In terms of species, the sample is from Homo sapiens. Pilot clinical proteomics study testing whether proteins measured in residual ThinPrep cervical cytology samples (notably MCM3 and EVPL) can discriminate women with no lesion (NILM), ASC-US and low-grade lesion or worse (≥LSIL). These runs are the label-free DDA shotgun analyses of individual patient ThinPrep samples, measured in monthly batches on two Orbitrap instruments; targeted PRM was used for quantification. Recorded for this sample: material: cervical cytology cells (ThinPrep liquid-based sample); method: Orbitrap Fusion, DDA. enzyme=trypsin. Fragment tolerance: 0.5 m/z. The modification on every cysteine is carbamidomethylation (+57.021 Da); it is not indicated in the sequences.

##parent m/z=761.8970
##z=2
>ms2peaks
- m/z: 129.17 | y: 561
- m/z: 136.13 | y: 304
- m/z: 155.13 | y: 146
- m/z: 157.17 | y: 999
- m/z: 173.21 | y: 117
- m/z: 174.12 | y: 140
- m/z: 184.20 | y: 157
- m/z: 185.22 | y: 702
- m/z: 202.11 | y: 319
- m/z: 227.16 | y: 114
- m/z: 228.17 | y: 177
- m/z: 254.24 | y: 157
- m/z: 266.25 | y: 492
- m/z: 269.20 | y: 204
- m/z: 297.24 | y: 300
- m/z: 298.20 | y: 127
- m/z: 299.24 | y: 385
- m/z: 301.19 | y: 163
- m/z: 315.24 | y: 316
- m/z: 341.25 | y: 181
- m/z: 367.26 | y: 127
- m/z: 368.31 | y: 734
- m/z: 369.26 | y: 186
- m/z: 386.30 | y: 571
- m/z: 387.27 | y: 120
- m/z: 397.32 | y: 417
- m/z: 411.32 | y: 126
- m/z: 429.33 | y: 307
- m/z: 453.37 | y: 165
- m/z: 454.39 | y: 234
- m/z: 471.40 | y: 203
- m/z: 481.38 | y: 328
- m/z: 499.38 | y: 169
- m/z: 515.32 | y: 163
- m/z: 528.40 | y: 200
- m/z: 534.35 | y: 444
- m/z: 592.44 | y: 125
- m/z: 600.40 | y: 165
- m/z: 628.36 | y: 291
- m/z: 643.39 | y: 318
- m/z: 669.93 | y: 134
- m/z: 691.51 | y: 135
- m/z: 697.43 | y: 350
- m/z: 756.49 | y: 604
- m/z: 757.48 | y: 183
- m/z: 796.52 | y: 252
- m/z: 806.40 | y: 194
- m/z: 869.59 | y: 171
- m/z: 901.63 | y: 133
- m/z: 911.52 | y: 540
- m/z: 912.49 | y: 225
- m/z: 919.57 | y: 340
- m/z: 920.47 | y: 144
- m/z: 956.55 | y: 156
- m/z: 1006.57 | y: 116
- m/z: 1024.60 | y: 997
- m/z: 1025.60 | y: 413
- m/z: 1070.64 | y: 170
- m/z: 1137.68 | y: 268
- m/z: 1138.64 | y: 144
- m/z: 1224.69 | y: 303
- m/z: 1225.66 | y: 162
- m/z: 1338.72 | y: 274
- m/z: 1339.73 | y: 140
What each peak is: 269.20 = y_2 +YS, 397.32 = y_3 +K, 534.35 = y_4 +H, 697.43 = y_5 +Y, 796.52 = y_6 +V, 911.52 = y_7 +D, 1024.60 = y_8 +I, 1137.68 = y_9 +I, 1224.69 = y_10 +S, 1338.72 = y_11 +N, 669.93 = y_11(2+), 185.22 = b_2 +AL, 299.24 = b_3 +N, 386.30 = b_4 +S, 499.38 = b_5 +I, 1006.57 = y_8-H2O, 368.31 = b_4-H2O, 481.38 = b_5-H2O, 157.17 = a_2, 471.40 = a_5, 136.13 = immonium Y, 387.27 = b_4 iso1, 912.49 = y_7 iso1, 1025.60 = y_8 iso1, 1138.64 = y_9 iso1, 1225.66 = y_10 iso1, 1339.73 = y_11 iso1
Peptide matches: {"ALNSIIDVYHKYS": 0.99}
PTMs: none; Molecular formula: C70H107N17O21; Calculated mass: 1521.7827 Da; Error: -2.2 ppm; Explained intensity: 55%; Cleavages seen: 10 of 12; Observed mass: 1521.779 Da; Cleavage: one end was not made by the enzyme